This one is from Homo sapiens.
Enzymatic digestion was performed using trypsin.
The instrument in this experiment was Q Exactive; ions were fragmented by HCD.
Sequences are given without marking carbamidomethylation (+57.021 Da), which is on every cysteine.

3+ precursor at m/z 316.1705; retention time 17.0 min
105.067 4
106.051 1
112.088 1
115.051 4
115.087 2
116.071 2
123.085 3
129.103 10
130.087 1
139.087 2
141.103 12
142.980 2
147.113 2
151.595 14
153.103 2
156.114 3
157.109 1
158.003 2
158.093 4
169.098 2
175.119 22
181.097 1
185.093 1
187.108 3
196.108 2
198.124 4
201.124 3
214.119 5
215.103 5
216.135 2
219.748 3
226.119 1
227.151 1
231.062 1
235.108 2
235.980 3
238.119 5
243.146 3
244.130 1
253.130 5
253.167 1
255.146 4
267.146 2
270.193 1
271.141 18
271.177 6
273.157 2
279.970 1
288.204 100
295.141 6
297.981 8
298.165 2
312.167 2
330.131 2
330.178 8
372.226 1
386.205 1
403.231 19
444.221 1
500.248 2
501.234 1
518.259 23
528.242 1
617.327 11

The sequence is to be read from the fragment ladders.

Neutral mass 945.490 Da (precursor m/z 316.1705, 3+).

y ladder as read from the C-terminus, with water plus a proton (19.018) as the base:
y1 175.119: +156.101 = R
y2 288.204: +113.085 = L/I
y3 403.231: +115.027 = D
y4 518.259: +115.028 = D
y5 617.327: +99.068 = V
Remaining mass between the last y ion and MH+: 329.17 = a gap (residues unknown)

That gives (329.17 Da)VDDLR; these steps do not settle the rest. L = Leu or Ile.

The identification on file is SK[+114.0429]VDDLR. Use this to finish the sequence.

Gap 329.17 -> SK[+114.0429] (329.170)
Whole peptide: calculated 945.488 Da, measured 945.490.

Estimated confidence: 0.99
Peak identities: R-NH3 immonium (112.088), y1-H2O (157.109), y1-NH3 (158.093), y1 (175.119), int(VD-CO) (187.108), int(VD) (215.103), int(DD) (231.062), y2-H2O (270.193), y2-NH3 (271.177), y2 (288.204), b2-H2O (312.167), int(VDD) (330.131), b2 (330.178), y3-NH3 (386.205), y3 (403.231), y4-H2O (500.248), y4-NH3 (501.234), y4 (518.259), y5 (617.327)